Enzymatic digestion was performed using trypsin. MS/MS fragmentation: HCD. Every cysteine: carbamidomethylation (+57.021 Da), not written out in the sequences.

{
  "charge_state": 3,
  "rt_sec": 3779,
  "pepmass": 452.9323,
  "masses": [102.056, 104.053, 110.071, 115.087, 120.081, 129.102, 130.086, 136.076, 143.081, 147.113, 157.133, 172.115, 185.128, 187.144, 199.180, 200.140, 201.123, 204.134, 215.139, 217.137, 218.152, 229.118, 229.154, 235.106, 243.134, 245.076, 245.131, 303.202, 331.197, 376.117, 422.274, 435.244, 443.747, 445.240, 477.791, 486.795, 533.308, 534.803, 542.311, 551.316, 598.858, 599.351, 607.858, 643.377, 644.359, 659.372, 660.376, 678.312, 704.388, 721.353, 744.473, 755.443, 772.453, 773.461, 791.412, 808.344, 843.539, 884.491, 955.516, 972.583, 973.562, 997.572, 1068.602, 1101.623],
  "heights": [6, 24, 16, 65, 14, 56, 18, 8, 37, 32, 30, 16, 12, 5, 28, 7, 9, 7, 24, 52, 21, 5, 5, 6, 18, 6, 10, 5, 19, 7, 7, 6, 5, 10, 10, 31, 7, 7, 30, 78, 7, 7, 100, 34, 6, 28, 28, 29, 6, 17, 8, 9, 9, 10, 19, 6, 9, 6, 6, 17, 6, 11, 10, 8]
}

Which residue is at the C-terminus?
K, that is, lysine.

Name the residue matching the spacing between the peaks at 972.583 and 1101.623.
The gap comes to 129.040. The residue that fits is glutamate (E), residue mass 129.043.

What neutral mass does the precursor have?
A neutral mass of 1355.775 Da follows from (m/z − 1.00728) × 3.

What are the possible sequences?
AALEEVERLKAK
Confidence: 0.99

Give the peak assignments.
y(1) at 147.113; y(2) at 218.152; y(6) at 744.473; y(7) at 843.539; y(7)(2+) at 422.274; y(8) at 972.583; y(8)(2+) at 486.795; y(9) at 1101.623; y(9)(2+) at 551.316; y(10)(2+) at 607.858; y(11)(2+) at 643.377; b(2) at 143.081; y(1)-H2O at 129.102; y(1)-NH3 at 130.086; y(2)-H2O at 200.140; y(2)-NH3 at 201.123; y(8)-H2O(2+) at 477.791; y(9)-H2O(2+) at 542.311; y(10)-H2O(2+) at 598.858; y(10)-NH3(2+) at 599.351; a(2) at 115.087; internal AL-CO at 157.133; internal AL at 185.128; internal LE-CO at 215.139; internal EV at 229.118; internal LE at 243.134; Imm-E at 102.056